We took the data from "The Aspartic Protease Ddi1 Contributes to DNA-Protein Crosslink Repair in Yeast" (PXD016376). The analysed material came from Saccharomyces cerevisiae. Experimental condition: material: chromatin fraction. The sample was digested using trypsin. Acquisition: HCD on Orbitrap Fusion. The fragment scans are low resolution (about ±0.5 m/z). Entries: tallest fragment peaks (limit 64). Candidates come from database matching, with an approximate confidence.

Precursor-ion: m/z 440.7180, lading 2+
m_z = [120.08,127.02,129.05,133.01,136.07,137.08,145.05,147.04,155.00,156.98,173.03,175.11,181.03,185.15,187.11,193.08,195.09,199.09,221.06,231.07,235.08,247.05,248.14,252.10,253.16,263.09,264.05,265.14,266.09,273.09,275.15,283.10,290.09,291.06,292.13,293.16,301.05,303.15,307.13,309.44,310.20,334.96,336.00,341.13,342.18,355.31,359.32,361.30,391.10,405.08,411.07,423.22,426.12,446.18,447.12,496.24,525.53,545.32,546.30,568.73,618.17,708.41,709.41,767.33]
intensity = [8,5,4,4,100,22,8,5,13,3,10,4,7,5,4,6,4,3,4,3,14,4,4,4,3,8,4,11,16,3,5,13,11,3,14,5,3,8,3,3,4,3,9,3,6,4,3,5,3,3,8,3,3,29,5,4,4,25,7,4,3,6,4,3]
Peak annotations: y2 +QK[Label:13C(6)15N(2)] (283.10) | y3 +Y (446.18) | y4 +V (545.32) | b2 +DG (173.03) | b3 +Y (336.00) | y2-H2O (265.14) | y2-NH3 (266.09) | a2 (145.05) | y1 or b2-H2O (155.00) | Y immonium (136.07) | y3 isotope (447.12) | y4 isotope (546.30)
Proposed peptides:
1. DGYVYQK[Label:13C(6)15N(2)] 99%
Calculated mass: 879.4218 Da
Mass error: -0.4 ppm
Cleavages seen: 4 of 6
Source protein: Methylenetetrahydrofolate reductase 2 (MET13, P53128)
Protein's organism: Saccharomyces cerevisiae